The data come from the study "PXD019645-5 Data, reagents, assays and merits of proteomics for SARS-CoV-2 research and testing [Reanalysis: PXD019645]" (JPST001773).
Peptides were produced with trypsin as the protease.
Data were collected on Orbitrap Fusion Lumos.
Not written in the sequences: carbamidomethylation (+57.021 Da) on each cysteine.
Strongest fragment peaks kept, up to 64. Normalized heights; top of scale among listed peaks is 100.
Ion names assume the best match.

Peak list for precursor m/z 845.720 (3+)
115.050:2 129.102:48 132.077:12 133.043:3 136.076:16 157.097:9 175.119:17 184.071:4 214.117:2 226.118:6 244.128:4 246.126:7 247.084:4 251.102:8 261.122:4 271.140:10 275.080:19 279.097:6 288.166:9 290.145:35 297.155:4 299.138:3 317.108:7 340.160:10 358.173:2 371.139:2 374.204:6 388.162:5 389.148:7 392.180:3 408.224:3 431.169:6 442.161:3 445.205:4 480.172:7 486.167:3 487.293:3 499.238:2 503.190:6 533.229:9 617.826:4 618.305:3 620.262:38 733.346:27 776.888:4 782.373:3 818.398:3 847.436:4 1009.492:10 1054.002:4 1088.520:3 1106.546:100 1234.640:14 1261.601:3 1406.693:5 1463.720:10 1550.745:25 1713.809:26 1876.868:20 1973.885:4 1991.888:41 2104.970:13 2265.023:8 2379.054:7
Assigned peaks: [(115.05, "int(GG)"), (129.10, "a2"), (133.04, "C(cam) immonium"), (136.08, "Y immonium"), (157.10, "b2"), (175.12, "y1"), (214.12, "int(VN)"), (244.13, "int(DK)"), (247.08, "int(NC-28)"), (251.10, "int(YS)"), (261.12, "int(PY)"), (271.14, "b3"), (275.08, "int(NC)"), (279.10, "int(DY)"), (290.15, "y2"), (317.11, "int(SGGD)"), (358.17, "y7-18^2+"), (374.20, "int(PYL)"), (388.16, "int(NCI)"), (389.15, "int(CID)"), (392.18, "int(IDY)"), (431.17, "b4"), (442.16, "int(DYY)"), (487.29, "int(PYLI)"), (503.19, "int(NCID)"), (533.23, "y5"), (617.83, "y11^2+"), (620.26, "y6"), (733.35, "y7"), (1009.49, "y9"), (1106.55, "y10"), (1234.64, "y11"), (1406.69, "y13"), (1463.72, "y14"), (1550.75, "y15"), (1713.81, "y16"), (1876.87, "y17"), (1973.89, "y18-18"), (1991.89, "y18"), (2104.97, "y19"), (2265.02, "y20"), (2379.05, "y21")]
Suggested sequence: GVNCIDYYSGGDKPYLISGADDR (almost certain, 99%)
Modified residues: only the fixed ones; Formula: C109H163N29O39S; Theoretical neutral mass: 2534.1384 Da; Matched intensity: 86%; Cleavages seen: 17 of 22; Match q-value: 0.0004; Measured neutral mass: 2534.138 Da; Residues whose order the peaks leave open: G1-V2, G11-D12, Y15-L16, G19-D21